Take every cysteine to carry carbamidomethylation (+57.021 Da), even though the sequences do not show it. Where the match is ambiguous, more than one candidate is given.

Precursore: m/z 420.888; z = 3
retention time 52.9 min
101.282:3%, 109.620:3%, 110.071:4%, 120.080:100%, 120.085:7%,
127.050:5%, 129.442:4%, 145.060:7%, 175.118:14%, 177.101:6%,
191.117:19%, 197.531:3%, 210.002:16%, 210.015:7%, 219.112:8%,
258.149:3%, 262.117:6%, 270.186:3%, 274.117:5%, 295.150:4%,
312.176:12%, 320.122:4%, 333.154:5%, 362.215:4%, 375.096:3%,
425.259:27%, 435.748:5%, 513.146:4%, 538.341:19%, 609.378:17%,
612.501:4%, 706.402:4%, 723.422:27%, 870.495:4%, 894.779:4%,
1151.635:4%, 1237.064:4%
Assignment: DGFAFNAIIHR
P(correct): 0.99
Elemental formula: C58H85N17O15
Monoisotopic mass: 1259.6411 Da
Explained intensity: 77%
Bond coverage: 8 of 10
Protein match: Nesprin-1-like (LOC116308019, A0A6P8J3K3)
Location: 187-197
Observed mass: 1259.642 Da
Fragment annotation: 110.071 imm(H), 120.080 imm(F), 145.060 a2, 175.118 y1, 191.117 internal-FA-CO, 219.112 internal-FA, 262.117 internal-FN, 295.150 y2-NH3, 312.176 y2, 320.122 b3, 333.154 internal-AFN, 362.215 y6^2+, 425.259 y3, 435.748 y7^2+, 538.341 y4, 609.378 y5, 706.402 y6-NH3, 723.422 y6, 870.495 y7

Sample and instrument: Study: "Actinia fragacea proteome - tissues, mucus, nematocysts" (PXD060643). Source organism: Actinia fragacea. The sample: extract: SDT buffer protein extract, trypsin digest. Proteins were proteolysed with trypsin. Instrument of acquisition: Q Exactive HF.